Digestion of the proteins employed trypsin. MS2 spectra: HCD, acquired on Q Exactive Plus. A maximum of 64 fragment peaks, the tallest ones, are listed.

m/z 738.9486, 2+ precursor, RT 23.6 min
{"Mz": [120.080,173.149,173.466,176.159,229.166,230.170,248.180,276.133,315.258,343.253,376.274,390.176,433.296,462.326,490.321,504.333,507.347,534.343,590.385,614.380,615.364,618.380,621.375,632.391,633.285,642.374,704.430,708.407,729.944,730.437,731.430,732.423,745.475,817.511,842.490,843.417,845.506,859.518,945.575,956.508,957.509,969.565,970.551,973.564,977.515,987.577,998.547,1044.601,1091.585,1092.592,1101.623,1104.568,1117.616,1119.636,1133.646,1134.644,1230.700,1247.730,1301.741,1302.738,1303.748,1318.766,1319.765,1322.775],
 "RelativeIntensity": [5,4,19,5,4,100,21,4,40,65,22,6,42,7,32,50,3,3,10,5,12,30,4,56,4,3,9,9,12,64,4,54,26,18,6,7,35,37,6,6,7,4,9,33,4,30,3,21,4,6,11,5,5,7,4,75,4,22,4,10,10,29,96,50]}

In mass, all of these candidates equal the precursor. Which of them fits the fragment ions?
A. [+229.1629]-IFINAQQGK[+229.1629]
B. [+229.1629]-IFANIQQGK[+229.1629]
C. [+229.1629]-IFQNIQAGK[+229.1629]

The answer is C.

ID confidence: 0.99
Matched peaks: whole tag (230.17), y8 (1134.64), b1 (343.25), precursor-NH3++ (730.44), y4 (632.39), b4 (732.42), y3 (504.33), y2 (433.30), a1 (315.26), y6 (859.52), b5 (845.51), b6 (973.56), b2 (490.32), y7 (987.58), b3 (618.38), y5 (745.48), y1 (376.27), b7 (1044.60), a5 (817.51), precursor-H2O++ (729.94), y4-NH3 (615.36), b8 (1101.62), a3 (590.39), y7-NH3 (970.55), a4 (704.43), a2 (462.33), a6 (945.58), y6-NH3 (842.49), internal FQN (390.18), imm F (120.08), y4-H2O (614.38), y8-NH3 (1117.62), internal FQ (276.13)